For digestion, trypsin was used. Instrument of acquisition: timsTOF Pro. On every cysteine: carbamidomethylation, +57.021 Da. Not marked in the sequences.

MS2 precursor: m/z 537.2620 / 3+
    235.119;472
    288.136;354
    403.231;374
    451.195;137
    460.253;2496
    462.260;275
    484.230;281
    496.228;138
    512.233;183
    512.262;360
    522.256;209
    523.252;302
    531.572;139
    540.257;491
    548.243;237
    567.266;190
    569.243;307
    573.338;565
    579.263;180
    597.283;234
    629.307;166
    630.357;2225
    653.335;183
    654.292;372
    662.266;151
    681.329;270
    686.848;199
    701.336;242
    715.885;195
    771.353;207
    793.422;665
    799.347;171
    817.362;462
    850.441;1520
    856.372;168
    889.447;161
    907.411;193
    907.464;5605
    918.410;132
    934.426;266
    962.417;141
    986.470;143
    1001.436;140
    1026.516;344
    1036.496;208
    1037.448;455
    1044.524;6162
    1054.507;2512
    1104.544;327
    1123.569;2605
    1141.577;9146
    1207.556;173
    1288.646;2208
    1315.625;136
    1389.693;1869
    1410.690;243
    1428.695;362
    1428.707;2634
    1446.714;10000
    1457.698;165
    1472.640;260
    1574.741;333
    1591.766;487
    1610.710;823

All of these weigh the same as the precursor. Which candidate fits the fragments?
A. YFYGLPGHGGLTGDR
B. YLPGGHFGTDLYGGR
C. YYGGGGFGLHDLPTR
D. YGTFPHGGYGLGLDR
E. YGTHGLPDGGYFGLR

D, peptide YGTFPHGGYGLGLDR.

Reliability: 0.99
Ions assigned:
1446.714 → y14
1141.577 → y11
1044.524 → y10
907.464 → y9
1428.707 → y14-H2O
1123.569 → y11-H2O
460.253 → y4
630.357 → y6
1288.646 → y12
1389.693 → y13
850.441 → y8
793.422 → y7
573.338 → y5
235.119 → PH internal
817.362 → b8
1037.448 → b10
403.231 → y3
1026.516 → y10-H2O
569.243 → PHGGYG internal
1207.556 → b12
799.347 → b8-H2O
889.447 → y9-H2O
962.417 → b9-H2O
451.195 → b4-H2O